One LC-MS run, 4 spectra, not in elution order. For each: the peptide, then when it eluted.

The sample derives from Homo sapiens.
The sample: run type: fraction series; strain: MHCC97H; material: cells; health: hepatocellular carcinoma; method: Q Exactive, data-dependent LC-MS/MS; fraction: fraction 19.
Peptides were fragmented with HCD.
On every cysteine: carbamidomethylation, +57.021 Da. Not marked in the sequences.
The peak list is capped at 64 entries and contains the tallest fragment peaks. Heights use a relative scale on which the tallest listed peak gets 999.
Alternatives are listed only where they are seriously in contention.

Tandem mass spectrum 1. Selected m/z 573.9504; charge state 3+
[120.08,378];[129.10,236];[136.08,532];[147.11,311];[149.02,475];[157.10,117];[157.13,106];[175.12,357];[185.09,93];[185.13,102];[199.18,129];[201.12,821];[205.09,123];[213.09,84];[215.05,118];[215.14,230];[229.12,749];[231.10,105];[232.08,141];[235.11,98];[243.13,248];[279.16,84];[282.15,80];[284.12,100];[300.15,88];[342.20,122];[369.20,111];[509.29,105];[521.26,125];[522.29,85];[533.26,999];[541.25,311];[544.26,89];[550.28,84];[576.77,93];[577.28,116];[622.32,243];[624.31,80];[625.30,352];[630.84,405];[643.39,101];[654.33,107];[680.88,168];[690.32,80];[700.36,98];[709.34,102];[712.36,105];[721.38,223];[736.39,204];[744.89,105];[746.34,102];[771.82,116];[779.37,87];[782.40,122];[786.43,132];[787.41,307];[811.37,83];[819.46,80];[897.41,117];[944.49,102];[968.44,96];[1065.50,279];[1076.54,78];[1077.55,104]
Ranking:
#1 DLLEPSPADQLGN(deam)GHR | 0.99
Assigned peaks: 175.12 y1; 369.20 y3; 541.25 y5; 654.33 y6; 782.40 y7; 897.41 y8; 968.44 y9; 1065.50 y10; 533.26 y10^2; 576.77 y11^2; 625.30 y12^2; 229.12 b2; 342.20 b3; 550.28 b5-H2O; 201.12 a2; 282.15 PSP internal; 284.12 PAD internal
tR = 28.0 min

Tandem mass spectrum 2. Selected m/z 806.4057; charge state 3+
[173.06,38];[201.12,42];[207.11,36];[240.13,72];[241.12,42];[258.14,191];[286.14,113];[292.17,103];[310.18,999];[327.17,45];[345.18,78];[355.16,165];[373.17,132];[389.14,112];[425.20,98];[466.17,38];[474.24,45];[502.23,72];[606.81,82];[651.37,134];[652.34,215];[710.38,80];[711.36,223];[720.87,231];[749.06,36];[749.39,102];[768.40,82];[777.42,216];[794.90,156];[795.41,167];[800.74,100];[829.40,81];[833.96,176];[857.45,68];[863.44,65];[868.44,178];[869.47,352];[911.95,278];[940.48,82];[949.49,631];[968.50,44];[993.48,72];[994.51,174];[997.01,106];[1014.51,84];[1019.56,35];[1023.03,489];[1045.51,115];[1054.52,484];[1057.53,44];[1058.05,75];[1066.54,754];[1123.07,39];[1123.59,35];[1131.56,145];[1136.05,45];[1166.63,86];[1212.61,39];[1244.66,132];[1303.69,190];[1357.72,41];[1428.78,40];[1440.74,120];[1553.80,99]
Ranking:
#1 N(deam)GLSFCAILHHFRPDLIDYK | 0.99
Assigned peaks: 310.18 y2; 425.20 y3; 651.37 y5; 1019.56 y8; 1166.63 y9; 1303.69 y10; 652.34 y10^2; 1440.74 y11; 720.87 y11^2; 777.42 y12^2; 833.96 y13^2; 869.47 y14^2; 949.49 y15^2; 1023.03 y16^2; 1066.54 y17^2; 711.36 y17^3; 749.06 y18^3; 173.06 b2; 286.14 b3; 373.17 b4; 997.01 b17^2; 1054.52 b18^2; 1136.05 b19^2; 292.17 y2-H2O; 1014.51 y16-NH3^2; 1057.53 y17-H2O^2; 355.16 b4-H2O; 502.23 b5-H2O; 1045.51 b18-H2O^2; 258.14 a3; 345.18 a4; 800.74 p-NH3^3; 201.12 LS internal; 466.17 SFCA internal
tR = 48.6 min

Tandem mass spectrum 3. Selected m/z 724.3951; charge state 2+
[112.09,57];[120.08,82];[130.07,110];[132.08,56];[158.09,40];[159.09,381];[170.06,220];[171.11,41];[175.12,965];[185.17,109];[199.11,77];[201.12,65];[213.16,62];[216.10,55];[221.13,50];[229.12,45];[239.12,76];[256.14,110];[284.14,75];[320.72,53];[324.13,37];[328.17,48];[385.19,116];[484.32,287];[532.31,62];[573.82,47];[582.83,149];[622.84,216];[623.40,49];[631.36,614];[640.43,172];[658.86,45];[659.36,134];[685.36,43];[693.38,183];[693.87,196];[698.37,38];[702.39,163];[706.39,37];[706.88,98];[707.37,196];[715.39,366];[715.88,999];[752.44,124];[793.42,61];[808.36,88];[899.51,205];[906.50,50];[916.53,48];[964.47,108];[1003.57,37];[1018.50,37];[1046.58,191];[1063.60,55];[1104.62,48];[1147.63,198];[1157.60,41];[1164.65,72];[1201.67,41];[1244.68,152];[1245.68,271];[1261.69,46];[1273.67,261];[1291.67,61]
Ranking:
#1 WPTFFERPLVR | 0.99
Assigned peaks: 175.12 y1; 484.32 y4; 640.43 y5; 320.72 y5^2; 916.53 y7; 1063.60 y8; 1164.65 y9; 582.83 y9^2; 1261.69 y10; 631.36 y10^2; 284.14 b2; 385.19 b3; 808.36 b6; 964.47 b7; 1273.67 b10; 158.09 y1-NH3; 623.40 y5-NH3; 752.44 y6-NH3; 899.51 y7-NH3; 1046.58 y8-NH3; 1147.63 y9-NH3; 573.82 y9-H2O^2; 1244.68 y10-NH3; 622.84 y10-NH3^2; 256.14 a2; 1245.68 a10; 715.39 p-H2O^2; 715.88 p-NH3^2; 171.11 PT-CO internal; 185.17 LV-CO internal; 199.11 PT internal; 213.16 LV internal; 112.09 immonium R-NH3; 120.08 immonium F; 159.09 immonium W
tR = 39.9 min

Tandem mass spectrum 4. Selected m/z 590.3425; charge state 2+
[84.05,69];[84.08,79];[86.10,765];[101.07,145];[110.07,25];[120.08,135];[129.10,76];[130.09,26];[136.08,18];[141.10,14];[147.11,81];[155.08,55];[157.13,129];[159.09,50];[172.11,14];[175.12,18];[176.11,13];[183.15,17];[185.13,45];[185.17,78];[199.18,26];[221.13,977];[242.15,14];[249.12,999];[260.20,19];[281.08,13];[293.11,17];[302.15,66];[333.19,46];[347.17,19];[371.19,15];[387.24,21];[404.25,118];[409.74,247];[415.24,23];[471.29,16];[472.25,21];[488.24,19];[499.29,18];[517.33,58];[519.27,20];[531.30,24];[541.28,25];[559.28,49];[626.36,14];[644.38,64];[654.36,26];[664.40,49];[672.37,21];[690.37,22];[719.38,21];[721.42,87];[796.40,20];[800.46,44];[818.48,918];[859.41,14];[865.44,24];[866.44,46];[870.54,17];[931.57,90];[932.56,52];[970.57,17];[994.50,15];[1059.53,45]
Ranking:
#1 TFIPGFIGSLK | 0.99
Assigned peaks: 147.11 y1; 260.20 y2; 404.25 y4; 517.33 y5; 664.40 y6; 721.42 y7; 818.48 y8; 409.74 y8^2; 931.57 y9; 249.12 b2; 129.10 y1-H2O; 130.09 y1-NH3; 800.46 y8-H2O; 221.13 a2; 155.08 PG internal; 302.15 PGF internal; 415.24 FIPG internal; 472.25 PGFIG internal; 84.08 immonium K-NH3; 86.10 immonium L/I; 120.08 immonium F
tR = 43.0 min